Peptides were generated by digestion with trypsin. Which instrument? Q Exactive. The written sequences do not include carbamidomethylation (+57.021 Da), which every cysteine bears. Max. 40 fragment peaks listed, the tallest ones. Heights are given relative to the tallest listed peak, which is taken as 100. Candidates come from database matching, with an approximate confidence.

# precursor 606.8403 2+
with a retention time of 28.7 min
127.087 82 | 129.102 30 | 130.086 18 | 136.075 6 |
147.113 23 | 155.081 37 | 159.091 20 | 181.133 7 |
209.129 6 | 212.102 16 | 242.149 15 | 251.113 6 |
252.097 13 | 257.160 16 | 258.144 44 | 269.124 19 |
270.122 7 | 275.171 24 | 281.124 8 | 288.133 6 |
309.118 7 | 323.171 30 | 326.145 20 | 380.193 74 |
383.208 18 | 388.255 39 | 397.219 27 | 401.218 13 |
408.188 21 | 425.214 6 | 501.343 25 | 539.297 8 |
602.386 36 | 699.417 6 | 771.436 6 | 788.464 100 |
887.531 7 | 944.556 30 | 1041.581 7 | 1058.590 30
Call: GPNGVWTLLQK, 99%
Calculated mass: 1211.6663 Da; Precursor error: -0.2 ppm; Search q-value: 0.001; Order taken from the database: G1-P2
Peak annotations:
m/z 788.464: y6
m/z 127.087: a2
m/z 258.144: y2-NH3
m/z 388.255: y3
m/z 155.081: b2
m/z 602.386: y5
m/z 944.556: y8
m/z 1058.590: y9
m/z 129.102: y1-H2O
m/z 397.219: a5
m/z 501.343: y4
m/z 275.171: y2
m/z 147.113: y1
m/z 408.188: b5-NH3
m/z 159.091: Imm-W
m/z 326.145: b4
m/z 269.124: b3
m/z 130.086: y1-NH3
m/z 383.208: WTL-H2O internal
m/z 212.102: PN internal
m/z 257.160: y2-H2O
m/z 242.149: LQ internal
m/z 401.218: WTL internal
m/z 252.097: b3-NH3
m/z 887.531: y7
m/z 270.122: WT-H2O internal
m/z 309.118: b4-NH3
m/z 251.113: b3-H2O
m/z 425.214: b5
m/z 288.133: WT internal
m/z 771.436: y6-NH3